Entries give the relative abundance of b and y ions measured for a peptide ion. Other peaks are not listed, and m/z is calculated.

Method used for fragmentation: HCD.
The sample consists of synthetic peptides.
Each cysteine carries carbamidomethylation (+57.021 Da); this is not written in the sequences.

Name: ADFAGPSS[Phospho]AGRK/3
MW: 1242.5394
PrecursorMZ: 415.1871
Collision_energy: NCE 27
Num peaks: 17
147.113 32 y1
187.071 48 b2
216.140 3 y4++
334.140 28 b3
360.235 8 y3
391.681 43 y7++
405.177 15 b4
420.192 100 y8++
431.272 17 y4
455.711 53 y9++
529.245 33 y10++
586.758 8 y11++
598.271 6 y5
685.303 6 y6
782.356 9 y7
839.377 13 y8
910.414 6 y9

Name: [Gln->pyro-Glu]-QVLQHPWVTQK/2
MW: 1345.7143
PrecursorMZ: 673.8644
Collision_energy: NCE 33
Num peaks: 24
147.113 68 y1
211.108 4 b2
275.171 30 y2
324.192 50 b3
376.219 100 y3
379.713 7 y6++
436.724 4 b7++
448.243 22 y7++
452.250 13 b4
475.287 26 y4
486.259 1 b8++
512.272 2 y8++
536.782 5 b9++
568.814 5 y9++
589.309 81 b5
661.367 16 y5
686.362 6 b6
758.420 100 y6
872.441 28 b7
895.478 18 y7
971.510 27 b8
1023.537 3 y8
1072.557 9 b9
1200.616 6 b10

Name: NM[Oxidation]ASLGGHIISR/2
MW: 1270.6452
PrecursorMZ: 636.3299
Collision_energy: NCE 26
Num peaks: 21
175.119 6 y1
262.086 77 b2
262.151 19 y2
333.123 32 b3
370.214 2 y7++
375.235 20 y3
420.155 21 b4
470.272 6 y9++
488.319 10 y4
505.791 20 y10++
533.239 4 b5
579.308 18 y11++
590.260 3 b6
625.378 10 y5
682.399 23 y6
739.421 100 y7
784.341 6 b8
852.505 43 y8
897.425 11 b9
939.537 69 y9
1010.574 87 y10

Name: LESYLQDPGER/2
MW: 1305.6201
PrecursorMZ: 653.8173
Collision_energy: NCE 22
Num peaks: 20
175.119 5 y1
243.134 77 b2
330.166 24 b3
361.183 2 y3
407.706 9 y7++
458.236 100 y4
489.238 4 y8++
493.229 19 b4
532.754 31 y9++
573.263 52 y5
597.275 10 y10++
606.313 22 b5
701.321 84 y6
734.372 13 b6
814.405 59 y7
849.399 28 b7
977.469 24 y8
1064.501 89 y9
1132.516 2 b10
1193.543 5 y10

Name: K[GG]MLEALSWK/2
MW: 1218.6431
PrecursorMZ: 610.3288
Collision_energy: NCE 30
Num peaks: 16
147.113 28 y1
333.192 18 y2
367.198 5 y6++
374.186 22 b2
420.224 27 y3
487.270 16 b3
533.308 8 y4
604.345 21 y5
616.312 6 b4
687.349 5 b5
733.388 34 y6
800.433 9 b6
846.472 100 y7
887.466 7 b7
977.512 35 y8
1073.545 5 b8

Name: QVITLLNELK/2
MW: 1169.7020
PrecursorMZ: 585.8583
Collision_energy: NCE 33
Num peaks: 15
147.113 17 y1
228.134 46 b2
260.197 25 y2
341.218 10 b3
389.239 8 y3
415.753 3 y7++
442.266 5 b4
472.295 1 y8++
503.282 35 y4
555.350 3 b5
616.366 69 y5
729.451 49 y6
830.498 100 y7
943.582 95 y8
1042.651 5 y9

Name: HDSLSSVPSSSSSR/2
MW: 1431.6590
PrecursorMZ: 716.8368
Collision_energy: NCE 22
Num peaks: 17
253.093 54 b2
340.125 11 b3
436.215 2 y4
453.209 21 b4
523.247 2 y5
540.241 11 b5
610.279 4 y6
627.273 7 b6
648.307 1 y13++
707.332 100 y7
726.342 57 b7
806.400 10 y8
893.432 11 y9
980.464 21 y10
1093.548 7 y11
1180.580 29 y12
1295.607 12 y13

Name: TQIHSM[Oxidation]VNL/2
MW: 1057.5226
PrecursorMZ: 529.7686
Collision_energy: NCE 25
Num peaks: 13
132.102 18 y1
230.114 35 b2
246.145 46 y2
357.666 15 b6++
407.200 14 b7++
464.221 100 b8++
480.257 17 b4
567.289 6 b5
714.324 41 b6
716.340 6 y6
813.392 89 b7
829.424 15 y7
927.435 40 b8

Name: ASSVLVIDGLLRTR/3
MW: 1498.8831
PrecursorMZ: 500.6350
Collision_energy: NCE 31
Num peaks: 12
159.076 10 b2
175.119 2 y1
246.108 3 b3
345.177 3 b4
358.232 51 y6++
415.746 5 y7++
472.288 31 y8++
521.822 66 y9++
578.364 100 y10++
627.898 19 y11++
671.414 40 y12++
714.930 11 y13++

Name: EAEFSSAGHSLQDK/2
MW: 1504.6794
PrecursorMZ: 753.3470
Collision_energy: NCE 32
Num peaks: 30
147.113 22 y1
201.087 70 b2
262.140 42 y2
330.130 79 b3
390.198 20 y3
392.701 3 y7++
428.220 5 y8++
471.736 14 y9++
477.198 6 b4
503.282 22 y4
515.252 27 y10++
564.230 4 b5
588.786 43 y11++
590.314 58 y5
651.262 1 b6
653.307 25 y12++
688.826 13 y13++
727.373 29 y6
779.321 2 b8
784.395 67 y7
855.432 44 y8
916.380 8 b9
942.464 70 y9
1003.412 6 b10
1029.496 100 y10
1116.496 4 b11
1176.564 46 y11
1244.554 5 b12
1305.607 13 y12
1359.581 5 b13

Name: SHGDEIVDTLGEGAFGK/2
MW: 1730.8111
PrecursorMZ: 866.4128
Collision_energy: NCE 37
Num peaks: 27
147.113 13 y1
204.134 36 y2
225.098 100 b2
282.120 14 b3
351.203 36 y3
397.147 19 b4
422.240 10 y4
477.712 2 b9++
479.261 26 y5
526.189 31 b5
608.304 7 y6
639.273 22 b6
665.325 27 y7
738.342 11 b7
778.409 7 y8
822.897 2 y16++
853.369 8 b8
879.457 9 y9
954.416 6 b9
994.484 8 y10
1067.500 2 b10
1093.552 8 y11
1124.522 2 b11
1206.636 3 y12
1310.586 1 b13
1335.679 2 y13
1507.728 4 y15